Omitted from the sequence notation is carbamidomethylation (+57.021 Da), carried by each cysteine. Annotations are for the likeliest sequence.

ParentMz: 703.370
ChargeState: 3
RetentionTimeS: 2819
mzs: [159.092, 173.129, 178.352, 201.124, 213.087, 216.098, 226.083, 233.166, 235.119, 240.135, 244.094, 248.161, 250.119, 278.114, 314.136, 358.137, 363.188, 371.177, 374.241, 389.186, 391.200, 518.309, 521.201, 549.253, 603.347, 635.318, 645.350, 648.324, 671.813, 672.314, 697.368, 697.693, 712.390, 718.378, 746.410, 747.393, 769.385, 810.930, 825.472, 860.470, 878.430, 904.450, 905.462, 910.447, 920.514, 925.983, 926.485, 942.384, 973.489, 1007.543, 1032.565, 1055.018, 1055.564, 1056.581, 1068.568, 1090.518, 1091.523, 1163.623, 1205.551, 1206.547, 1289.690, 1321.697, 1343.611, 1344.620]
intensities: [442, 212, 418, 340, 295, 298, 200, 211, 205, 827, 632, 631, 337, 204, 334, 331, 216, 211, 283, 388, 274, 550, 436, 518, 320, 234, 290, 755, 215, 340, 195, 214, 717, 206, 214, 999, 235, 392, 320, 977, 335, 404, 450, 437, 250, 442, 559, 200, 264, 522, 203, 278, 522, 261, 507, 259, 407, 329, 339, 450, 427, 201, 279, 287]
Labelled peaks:
248.16 → y2 +TK
363.19 → y3 +D
549.25 → y5 +AD
648.32 → y6 +V
747.39 → y7 +V
860.47 → y8 +I
1007.54 → y9 +F
1321.70 → y12 +ADK
746.41 → y14++ +AV
810.93 → y15++ +E
925.98 → y17++ +MV
389.19 → b3 +EKM
240.14 → b2-H2O
371.18 → b3-H2O
697.37 → parent-H2O+++
697.69 → parent-NH3+++
391.20 → int. DKF
926.49 → y17++ 13C
Candidate: EKMVEAVADKFIVVADDTK - 99%
Modified residues: none | Molecular formula: C93H154N22O31S | Theoretical neutral mass: 2107.0871 Da | Matched intensity: 36% | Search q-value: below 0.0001 | Precursor neutral mass: 2107.088 Da
Probable second peptide in the scan: NENYLFPDTIGHHIQSVTVHDGEWDTQGGIK (5+), giving b2 244.09, b3 358.14, y4 374.24, b4 521.20, y6 603.35, y7 718.38, y8 904.45, y10 1090.52, y11 1205.55

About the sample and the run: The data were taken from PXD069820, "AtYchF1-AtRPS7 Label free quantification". Sample origin: Arabidopsis thaliana. Protease used: trypsin. Instrument and fragmentation method: Orbitrap Fusion Lumos, HCD.